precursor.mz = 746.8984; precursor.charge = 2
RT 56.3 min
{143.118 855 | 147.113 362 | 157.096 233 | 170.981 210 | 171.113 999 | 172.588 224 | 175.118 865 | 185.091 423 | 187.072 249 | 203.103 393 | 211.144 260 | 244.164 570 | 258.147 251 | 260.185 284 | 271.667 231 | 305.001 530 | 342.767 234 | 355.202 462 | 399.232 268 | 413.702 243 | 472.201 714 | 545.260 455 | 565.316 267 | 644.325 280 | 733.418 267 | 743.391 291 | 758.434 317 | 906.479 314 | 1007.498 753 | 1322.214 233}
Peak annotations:
- y1 +K, 147.113
- y2 +P, 244.164
- y5 +GDE, 545.260
- y6 +V, 644.325
- y7 +V, 743.391
- y9 +TY, 1007.498
- b2 +AV, 171.113
- b4-H2O, 355.202
- a2, 143.118
- int. VG, 157.096
- int. TT-H2O, 185.091
- int. TT, 203.103
Proposed sequence: AVTTLTYVVGDEPK
Reliability: confident
Modifications: none; Mass error: +0.1 ppm; Bond coverage: 7 of 13; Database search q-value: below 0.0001; Order not fixed by the main ion series: A1-V2, T3-L5, T6-Y7, G10-E12

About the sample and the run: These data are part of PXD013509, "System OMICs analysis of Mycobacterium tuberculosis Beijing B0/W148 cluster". The specimen is from Mycobacterium tuberculosis. Proteogenomic and multi-omics characterisation of Mycobacterium tuberculosis strain RUS_B0, a representative of the Beijing B0/W148 cluster, compared with reference strain H37Rv. Label-free proteomics of cultured cells was combined with genome and RNA-seq data to find expression differences, correct gene start sites and identify new genes; the H37Rv proteome came from a separate dataset. Conditions of this sample: material: cells; medium: Middlebrook 7H9 with OADC; extract: whole-cell lysate, in-gel trypsin digest. Digestion enzyme: trypsin. The measurements were made on Q Exactive.